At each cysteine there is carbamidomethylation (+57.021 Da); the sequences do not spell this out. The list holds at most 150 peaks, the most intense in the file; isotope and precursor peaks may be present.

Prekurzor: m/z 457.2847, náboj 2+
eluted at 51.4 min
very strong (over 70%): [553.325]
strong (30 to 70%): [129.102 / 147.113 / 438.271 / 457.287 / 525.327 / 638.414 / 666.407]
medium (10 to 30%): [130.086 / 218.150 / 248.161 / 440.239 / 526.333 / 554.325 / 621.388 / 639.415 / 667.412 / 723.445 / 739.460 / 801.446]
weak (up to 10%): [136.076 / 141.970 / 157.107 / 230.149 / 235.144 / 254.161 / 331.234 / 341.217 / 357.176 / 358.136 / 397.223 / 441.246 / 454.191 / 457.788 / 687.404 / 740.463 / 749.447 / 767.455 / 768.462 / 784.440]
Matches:
- RPWLITK (prob. 0.99)
Mods: none; Calculated monoisotopic mass: 912.5545 Da; Precursor error: +0.4 ppm; Matched intensity: 78%; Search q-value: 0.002; Neutral mass: 912.555 Da; Residues whose order the peaks leave open: R1-P2
Peak annotations: 129.102 (y1-H2O); 130.086 (y1-NH3); 147.113 (y1); 230.149 (y2-H2O); 248.161 (y2); 254.161 (b2); 397.223 (int PWL); 440.239 (b3); 441.246 (b3 isotope); 457.287 (precursor^2); 457.788 (precursor^2 isotope); 525.327 (a4); 526.333 (a4 isotope); 553.325 (b4); 554.325 (b4 isotope); 638.414 (a5); 639.415 (a5 isotope); 666.407 (b5); 667.412 (b5 isotope); 739.460 (a6); 740.463 (a6 isotope); 749.447 (b6-H2O); 767.455 (b6)

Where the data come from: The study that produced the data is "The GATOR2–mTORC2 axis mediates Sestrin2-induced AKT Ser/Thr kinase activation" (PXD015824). Sampled organism(s): Homo sapiens. Recorded for this sample: strain: HepG2; material: cell lysate; extract: anti-Flag pull-down; time: 24 h after adenovirus. Digested with trypsin. How were the spectra acquired? On Orbitrap Fusion, using HCD.